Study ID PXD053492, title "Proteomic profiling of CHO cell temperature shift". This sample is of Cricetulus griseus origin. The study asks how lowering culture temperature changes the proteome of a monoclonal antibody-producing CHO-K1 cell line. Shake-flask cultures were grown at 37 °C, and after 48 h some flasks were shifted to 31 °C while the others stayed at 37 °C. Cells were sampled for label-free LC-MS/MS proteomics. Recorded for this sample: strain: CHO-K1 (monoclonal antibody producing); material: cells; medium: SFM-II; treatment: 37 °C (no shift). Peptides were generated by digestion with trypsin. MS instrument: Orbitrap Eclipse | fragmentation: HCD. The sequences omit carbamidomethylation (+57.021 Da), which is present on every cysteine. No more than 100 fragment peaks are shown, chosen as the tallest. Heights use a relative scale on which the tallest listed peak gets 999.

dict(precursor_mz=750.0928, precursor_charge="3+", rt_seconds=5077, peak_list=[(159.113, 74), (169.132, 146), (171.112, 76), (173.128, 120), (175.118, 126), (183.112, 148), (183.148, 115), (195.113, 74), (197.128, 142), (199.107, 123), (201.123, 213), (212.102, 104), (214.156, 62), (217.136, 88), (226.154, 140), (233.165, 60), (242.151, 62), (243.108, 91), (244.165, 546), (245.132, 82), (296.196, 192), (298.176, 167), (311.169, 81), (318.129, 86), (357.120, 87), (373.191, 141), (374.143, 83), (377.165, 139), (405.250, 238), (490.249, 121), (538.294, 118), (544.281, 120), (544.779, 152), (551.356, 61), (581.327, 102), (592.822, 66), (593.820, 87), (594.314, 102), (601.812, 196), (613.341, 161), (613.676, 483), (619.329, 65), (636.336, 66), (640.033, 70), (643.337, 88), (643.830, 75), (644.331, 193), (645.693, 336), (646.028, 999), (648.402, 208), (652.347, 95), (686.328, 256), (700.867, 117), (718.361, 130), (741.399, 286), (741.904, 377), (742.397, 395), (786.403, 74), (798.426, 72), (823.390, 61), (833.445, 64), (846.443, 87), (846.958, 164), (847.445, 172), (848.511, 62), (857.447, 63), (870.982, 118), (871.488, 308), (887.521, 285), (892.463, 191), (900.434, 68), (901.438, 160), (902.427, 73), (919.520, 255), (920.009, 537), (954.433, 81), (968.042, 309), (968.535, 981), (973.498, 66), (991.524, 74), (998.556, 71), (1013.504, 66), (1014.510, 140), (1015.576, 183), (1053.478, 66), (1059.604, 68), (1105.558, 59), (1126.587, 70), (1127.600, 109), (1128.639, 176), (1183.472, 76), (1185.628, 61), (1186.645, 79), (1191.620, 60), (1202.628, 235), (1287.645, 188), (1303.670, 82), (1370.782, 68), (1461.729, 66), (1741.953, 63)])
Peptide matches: {"VTIPPPSSVAISNHVTPPPIPK": "good, 90%"}
Modified residues: none
Precursor mass error: -2.7 ppm
Explained intensity: 27%
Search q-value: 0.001
Residues the ladder does not order: V1-T2, P6-V9, A10-I11, S12-H14, V15-T16, P18-I20, P21-K22
Peak annotations:
ion	m/z
a2	173.128
b2-H2O	183.112
b2	201.123
y2-H2O	226.154
y2	244.165
b3-H2O	296.196
internal VTP	298.176
internal IPPP	405.250
y5	551.356
y19(3+)	645.693
y6	648.402
b14(2+)	700.867
b15-H2O(2+)	741.399
b15-NH3(2+)	741.904
y8	848.511
y17(2+)	870.982
y18(2+)	919.520
y19(2+)	968.042
y20-H2O(2+)	1015.576
y11	1186.645
y13	1370.782